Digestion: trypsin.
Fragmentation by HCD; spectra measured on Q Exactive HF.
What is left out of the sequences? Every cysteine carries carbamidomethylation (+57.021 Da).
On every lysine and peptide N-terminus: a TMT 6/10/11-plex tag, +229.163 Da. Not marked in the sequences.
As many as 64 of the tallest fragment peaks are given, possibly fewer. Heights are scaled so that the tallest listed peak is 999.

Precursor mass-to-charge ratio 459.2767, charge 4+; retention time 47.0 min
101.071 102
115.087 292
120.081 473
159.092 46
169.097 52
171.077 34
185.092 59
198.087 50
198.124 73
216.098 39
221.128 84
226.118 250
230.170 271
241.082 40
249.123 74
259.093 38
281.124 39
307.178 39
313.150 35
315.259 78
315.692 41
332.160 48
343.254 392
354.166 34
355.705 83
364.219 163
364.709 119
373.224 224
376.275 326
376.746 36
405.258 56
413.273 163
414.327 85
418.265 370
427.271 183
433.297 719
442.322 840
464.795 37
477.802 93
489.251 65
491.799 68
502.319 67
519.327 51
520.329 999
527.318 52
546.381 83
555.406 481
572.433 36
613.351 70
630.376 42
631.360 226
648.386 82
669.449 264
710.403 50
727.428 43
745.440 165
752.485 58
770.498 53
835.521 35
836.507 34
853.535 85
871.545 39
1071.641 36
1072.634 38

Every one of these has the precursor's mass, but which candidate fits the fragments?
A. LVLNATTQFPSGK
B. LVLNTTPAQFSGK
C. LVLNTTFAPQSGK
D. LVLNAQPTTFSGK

Answer: C (LVLNTTFAPQSGK).

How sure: firm, 99%
Explained peaks:
520.33	y(3)
442.32	b(2)
433.30	y(2)
555.41	b(3)
120.08	imm. F
343.25	b(1)
376.28	y(1)
230.17	cleaved tag
669.45	b(4)
226.12	internal PQ
631.36	y(4)-NH3
373.22	y(5)++
745.44	y(5)
364.22	y(5)-H2O++
364.71	y(5)-NH3++
101.07	imm. Q
414.33	a(2)
853.54	b(6)-H2O
221.13	internal TF-CO
648.39	y(4)
315.26	a(1)
249.12	internal TF
198.12	internal PQ-CO
502.32	y(3)-H2O
752.49	b(5)-H2O
770.50	b(5)
169.10	internal AP
198.09	internal NT-H2O
727.43	y(5)-H2O
630.38	y(4)-H2O
315.69	y(4)-H2O++
871.55	b(6)
216.10	internal NT
1071.64	b(8)-H2O
313.15	internal PQS